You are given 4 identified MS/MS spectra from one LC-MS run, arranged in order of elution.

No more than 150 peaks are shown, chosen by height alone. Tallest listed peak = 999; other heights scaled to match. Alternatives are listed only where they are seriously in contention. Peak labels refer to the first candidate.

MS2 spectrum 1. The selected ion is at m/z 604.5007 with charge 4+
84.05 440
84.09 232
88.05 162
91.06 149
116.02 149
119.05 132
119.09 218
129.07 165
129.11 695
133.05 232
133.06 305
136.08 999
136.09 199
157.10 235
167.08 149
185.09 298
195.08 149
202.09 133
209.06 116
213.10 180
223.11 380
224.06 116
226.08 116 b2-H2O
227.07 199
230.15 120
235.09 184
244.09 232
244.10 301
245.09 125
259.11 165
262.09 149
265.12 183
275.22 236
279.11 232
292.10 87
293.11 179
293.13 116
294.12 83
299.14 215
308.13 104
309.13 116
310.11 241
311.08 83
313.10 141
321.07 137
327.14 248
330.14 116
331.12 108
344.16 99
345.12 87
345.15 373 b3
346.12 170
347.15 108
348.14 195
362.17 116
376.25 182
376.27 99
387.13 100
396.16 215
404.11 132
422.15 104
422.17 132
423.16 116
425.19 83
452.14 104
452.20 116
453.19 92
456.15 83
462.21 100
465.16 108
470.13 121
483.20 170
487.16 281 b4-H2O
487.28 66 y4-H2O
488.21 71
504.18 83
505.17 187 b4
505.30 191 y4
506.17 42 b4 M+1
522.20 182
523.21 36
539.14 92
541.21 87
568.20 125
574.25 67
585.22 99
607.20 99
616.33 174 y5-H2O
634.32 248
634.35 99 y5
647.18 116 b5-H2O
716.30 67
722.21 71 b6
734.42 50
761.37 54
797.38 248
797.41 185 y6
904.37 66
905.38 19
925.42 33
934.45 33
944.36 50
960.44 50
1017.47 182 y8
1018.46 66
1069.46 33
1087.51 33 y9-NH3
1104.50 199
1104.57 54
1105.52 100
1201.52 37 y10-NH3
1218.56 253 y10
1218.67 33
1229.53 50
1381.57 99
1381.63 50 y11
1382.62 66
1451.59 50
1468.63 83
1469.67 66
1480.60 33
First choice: DQTC(cam)C(cam)GQPSYNSGYYEETKK, probability 0.90
PTMs: carbamidomethylation on C4 and carbamidomethylation on C5 | Backbone bonds with an ion: 9 of 19 | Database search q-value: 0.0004

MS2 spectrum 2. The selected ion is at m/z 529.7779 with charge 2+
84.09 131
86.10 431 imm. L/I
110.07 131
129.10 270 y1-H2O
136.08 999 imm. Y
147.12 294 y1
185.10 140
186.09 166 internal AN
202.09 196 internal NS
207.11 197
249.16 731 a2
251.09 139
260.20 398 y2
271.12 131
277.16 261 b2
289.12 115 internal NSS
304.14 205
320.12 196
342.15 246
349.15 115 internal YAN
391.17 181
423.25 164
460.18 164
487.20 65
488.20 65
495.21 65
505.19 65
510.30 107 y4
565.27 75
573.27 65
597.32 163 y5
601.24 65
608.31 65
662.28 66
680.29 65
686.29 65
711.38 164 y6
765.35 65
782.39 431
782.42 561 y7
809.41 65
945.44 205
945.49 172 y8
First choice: LYANSSYLK, probability 0.99
PTMs: none | Backbone bonds with an ion: 7 of 8 | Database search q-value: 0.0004

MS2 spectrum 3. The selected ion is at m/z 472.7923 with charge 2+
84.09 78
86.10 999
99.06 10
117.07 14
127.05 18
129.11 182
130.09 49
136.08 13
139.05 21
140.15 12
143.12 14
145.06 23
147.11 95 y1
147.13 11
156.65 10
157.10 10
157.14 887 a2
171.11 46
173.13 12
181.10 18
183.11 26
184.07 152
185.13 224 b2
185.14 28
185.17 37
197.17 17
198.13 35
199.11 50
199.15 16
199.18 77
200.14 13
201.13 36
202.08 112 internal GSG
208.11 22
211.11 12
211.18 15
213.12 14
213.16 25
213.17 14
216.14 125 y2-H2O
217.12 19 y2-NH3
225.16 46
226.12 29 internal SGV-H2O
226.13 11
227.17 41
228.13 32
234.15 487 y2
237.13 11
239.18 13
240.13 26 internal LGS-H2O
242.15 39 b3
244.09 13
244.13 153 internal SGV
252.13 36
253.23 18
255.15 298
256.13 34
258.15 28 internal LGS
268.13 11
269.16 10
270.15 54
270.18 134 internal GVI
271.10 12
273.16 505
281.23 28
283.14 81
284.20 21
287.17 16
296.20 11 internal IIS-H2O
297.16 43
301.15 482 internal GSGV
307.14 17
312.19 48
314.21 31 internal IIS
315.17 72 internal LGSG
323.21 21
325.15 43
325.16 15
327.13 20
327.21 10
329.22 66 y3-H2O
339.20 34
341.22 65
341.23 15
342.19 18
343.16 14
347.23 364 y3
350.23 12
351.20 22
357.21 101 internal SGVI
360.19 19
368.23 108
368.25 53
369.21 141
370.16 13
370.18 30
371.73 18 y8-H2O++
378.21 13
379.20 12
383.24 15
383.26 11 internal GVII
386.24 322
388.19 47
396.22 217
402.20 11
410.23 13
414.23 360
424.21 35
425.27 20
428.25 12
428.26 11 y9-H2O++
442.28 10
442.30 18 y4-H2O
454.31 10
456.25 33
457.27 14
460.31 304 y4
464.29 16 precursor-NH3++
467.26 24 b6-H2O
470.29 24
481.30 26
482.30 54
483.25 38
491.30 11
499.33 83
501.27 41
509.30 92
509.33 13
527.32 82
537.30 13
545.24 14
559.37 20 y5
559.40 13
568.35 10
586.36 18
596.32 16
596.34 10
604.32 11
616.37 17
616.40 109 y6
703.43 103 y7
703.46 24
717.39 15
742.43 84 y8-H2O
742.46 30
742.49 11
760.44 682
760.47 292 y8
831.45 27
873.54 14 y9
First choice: ALGSGVIISK, probability 0.99
PTMs: none | Backbone bonds with an ion: 9 of 9 | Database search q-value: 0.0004

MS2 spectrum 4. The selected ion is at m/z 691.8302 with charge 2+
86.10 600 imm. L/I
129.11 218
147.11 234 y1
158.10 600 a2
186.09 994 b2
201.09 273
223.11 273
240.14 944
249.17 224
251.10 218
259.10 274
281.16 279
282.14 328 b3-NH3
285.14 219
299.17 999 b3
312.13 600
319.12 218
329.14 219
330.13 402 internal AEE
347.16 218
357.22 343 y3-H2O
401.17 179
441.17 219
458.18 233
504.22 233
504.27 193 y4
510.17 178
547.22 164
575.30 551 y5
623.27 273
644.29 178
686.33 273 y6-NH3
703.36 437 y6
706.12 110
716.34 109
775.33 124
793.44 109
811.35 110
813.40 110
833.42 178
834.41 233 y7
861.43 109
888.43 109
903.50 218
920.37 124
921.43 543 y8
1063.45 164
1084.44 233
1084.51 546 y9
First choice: NALYSMQAEEVK, probability 0.99
PTMs: none | Backbone bonds with an ion: 8 of 11 | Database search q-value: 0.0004

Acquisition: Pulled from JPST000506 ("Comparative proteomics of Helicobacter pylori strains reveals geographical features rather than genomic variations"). The study profiles the whole proteomes of 7 Helicobacter pylori strains by LC-MS/MS. It searches the data against a non-redundant tryptic peptide database built from 52 sequenced H. pylori genomes, so that strains without a sequenced genome can also be analysed. Strains are clustered by proteome profile and compared with genome-based clustering, and phosphorylation sites are identified. Experimental condition: organism: Helicobacter pylori. Proteins were proteolysed with trypsin.